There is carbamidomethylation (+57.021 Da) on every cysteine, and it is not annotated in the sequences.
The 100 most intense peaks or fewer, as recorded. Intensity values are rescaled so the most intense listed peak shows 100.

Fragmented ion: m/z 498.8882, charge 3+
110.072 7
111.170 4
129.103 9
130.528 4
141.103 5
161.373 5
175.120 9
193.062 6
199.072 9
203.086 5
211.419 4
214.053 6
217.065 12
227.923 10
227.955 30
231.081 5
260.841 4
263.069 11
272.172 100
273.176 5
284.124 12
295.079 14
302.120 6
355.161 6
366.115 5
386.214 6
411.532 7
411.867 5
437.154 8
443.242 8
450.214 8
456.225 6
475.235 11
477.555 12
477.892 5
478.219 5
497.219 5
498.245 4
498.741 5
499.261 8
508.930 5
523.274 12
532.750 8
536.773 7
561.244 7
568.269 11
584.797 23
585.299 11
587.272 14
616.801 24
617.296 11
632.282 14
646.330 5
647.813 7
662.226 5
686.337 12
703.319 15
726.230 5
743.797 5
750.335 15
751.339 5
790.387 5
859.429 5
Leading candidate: M(ox)DPADAKYHM(ox)QR
Confidence: confident, 99%
Other possibilities: none in contention
Modifications: oxidation on M1 and oxidation on M10 | Precursor error: +2.4 ppm | Matched intensity: 39% | Bonds covered: 8 of 11 | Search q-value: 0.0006 | Protein match: Hsp90 co-chaperone Cdc37 (Cdc37, A0AAX6RTZ0) | Position in protein: 374-385 | Taxon: Heterocephalus glaber | Neutral mass: 1493.643 Da | Order not fixed by the main ion series: M1-D2, A6-K7, M10-Q11
Peak assignments: 175.120 y1, 450.214 y3, 587.272 y4, 750.335 y5, 475.235 y7(2+), 532.750 y8(2+), 568.269 y9(2+), 616.801 y10(2+), 411.532 y10(3+), 263.069 b2, 386.214 y3-CH4SO, 523.274 y4-CH4SO, 686.337 y5-CH4SO, 584.797 y10-CH4SO(2+), 199.072 b2-CH4SO, 477.555 precursor-CH4SO(3+), 284.124 int(DPA), 355.161 int(PADA), 110.072 imm H, 411.867 y10(3+) iso1, 477.892 precursor-CH4SO(3+) iso1, 585.299 y10-CH4SO(2+) iso1, 751.339 y5 iso1

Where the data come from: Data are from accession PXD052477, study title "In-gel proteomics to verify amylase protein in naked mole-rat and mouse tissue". Species in the dataset: Mus musculus and Heterocephalus glaber. Recorded for this sample: extract: in-gel tryptic digest. Proteins were digested with trypsin. The measurements used Orbitrap Exploris 480 as the mass spectrometer and HCD for fragmentation.